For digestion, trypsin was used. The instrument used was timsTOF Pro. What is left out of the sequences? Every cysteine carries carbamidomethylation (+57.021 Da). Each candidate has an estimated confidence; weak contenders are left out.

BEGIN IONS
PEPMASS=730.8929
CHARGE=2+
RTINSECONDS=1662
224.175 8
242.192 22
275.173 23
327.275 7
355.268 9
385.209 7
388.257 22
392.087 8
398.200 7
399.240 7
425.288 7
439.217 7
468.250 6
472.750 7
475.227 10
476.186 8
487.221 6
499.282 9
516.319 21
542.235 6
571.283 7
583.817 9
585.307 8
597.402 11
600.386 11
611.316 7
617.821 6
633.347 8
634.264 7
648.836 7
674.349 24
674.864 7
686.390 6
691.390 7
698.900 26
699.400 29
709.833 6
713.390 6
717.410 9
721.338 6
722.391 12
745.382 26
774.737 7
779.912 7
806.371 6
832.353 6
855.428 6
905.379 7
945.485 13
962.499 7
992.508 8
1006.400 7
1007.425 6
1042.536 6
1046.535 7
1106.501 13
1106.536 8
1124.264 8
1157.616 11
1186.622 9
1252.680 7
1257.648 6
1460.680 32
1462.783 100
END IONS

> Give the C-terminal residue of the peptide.
K, lysine.

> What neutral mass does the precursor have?
(m/z − 1.00728) × 2 = 1459.771 Da.

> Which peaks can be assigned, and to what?
224.175 b2-18; 275.173 y3; 327.275 a3; 355.268 b3; 388.257 y4; 499.282 y5-17; 516.319 y5; 585.307 b10-17^2+; 648.836 b12-18^2+; 674.349 y12^2+; 722.391 parent-17^2+; 745.382 y7; 945.485 b8; 1106.501 y10; 1186.622 b10; 1257.648 b11

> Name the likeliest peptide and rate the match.
LKIDM[+15.9949]VNDQLAGK, very strong

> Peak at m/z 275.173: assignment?
At m/z 275.173 the ion is y3, which denotes the last 3 residues (AGK), charge 1+.

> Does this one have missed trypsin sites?
1 missed: after K2.

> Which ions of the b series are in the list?
b3, b8, b10 and b11.